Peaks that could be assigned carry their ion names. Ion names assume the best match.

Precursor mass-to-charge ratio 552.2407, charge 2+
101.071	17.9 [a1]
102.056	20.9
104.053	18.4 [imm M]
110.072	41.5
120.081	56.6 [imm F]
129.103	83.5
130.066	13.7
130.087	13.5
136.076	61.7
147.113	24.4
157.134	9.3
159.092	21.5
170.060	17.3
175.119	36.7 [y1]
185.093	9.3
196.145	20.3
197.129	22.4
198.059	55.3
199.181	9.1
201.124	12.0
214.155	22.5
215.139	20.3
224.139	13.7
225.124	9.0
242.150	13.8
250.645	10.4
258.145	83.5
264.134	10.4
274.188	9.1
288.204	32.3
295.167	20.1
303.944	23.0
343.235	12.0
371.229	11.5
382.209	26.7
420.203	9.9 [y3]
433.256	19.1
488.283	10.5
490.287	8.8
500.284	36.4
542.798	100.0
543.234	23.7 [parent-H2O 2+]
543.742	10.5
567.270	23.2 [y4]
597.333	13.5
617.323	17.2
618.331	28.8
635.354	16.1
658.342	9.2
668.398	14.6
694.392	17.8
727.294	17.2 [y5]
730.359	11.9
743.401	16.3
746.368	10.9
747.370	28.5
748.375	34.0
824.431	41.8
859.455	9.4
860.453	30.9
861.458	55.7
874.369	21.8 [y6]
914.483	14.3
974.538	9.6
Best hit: QTFC[+57.0215]FMNR
Chance of being right: 0.90
Monoisotopic mass: 1102.4688 Da
Intensity explained: 15%
Bond coverage: 5 of 7
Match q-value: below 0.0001
Source protein: Actin filament-associated protein 1 (Afap1, Q80YS6)
Location: 469-476
Stretches of unproven order: Q1-T2, M6-N7
Probable co-eluting peptide: QLLEEELAR, charge 2, m/z 550.80; its peaks: b2 242.150, y4 488.283, y5 617.323, y6 746.368, y7 859.455

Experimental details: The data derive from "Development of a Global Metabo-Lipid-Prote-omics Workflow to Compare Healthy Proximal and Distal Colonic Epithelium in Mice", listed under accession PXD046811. The sample is from Mus musculus. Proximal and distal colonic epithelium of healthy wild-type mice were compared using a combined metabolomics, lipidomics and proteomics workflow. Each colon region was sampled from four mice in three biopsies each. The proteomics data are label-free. Sample conditions: genotype: wild type; health: healthy. The proteins underwent trypsin digestion. Instrument: Q Exactive HF-X, HCD.